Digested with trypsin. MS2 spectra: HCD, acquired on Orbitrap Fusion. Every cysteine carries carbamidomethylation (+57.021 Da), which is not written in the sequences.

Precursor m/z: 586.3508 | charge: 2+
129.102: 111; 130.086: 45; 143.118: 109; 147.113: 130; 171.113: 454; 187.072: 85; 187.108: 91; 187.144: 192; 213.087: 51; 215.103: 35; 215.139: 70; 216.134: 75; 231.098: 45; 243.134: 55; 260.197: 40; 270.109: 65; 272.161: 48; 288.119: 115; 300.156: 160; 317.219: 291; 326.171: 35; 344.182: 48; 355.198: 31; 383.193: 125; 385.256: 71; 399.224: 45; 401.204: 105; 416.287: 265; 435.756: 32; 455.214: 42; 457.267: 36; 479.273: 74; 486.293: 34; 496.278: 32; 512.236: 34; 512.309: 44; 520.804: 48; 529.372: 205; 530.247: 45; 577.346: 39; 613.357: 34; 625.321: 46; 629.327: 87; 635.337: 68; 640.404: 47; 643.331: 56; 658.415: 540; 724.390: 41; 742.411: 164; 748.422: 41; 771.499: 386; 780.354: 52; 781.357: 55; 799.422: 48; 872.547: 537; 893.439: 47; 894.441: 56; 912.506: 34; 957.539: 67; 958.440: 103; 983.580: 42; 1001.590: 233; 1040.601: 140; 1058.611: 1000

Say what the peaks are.
ion	m/z
y1-H2O+	129.102
y1-NH3+	130.086
a2+	143.118
y1+	147.113
b2+	171.113
GE internal	187.072
TI-CO internal	187.144
ET-H2O internal	213.087
TI internal	215.139
ET internal	231.098
IE internal	243.134
y2+	260.197
GET-H2O internal	270.109
a3+	272.161
GET internal	288.119
b3+	300.156
y3+	317.219
ETI-H2O internal	326.171
ETI internal	344.182
b4-H2O+	383.193
EIVG internal	399.224
b4+	401.204
y4+	416.287
TIEI internal	457.267
b5-H2O+	496.278
y10-H2O++	520.804
y5+	529.372
precursor-H2O++	577.346
b6-H2O+	625.321
y6-H2O+	640.404
b6+	643.331
y6+	658.415
y7+	771.499
y8+	872.547
b9+	912.506
y9-H2O+	983.580
y9+	1001.590
y10-H2O+	1040.601
y10+	1058.611

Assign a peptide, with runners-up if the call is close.
IGETIEIVGIK
Certainty: 0.99

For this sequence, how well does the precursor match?
Expected m/z 586.3503; deviation +0.9 ppm.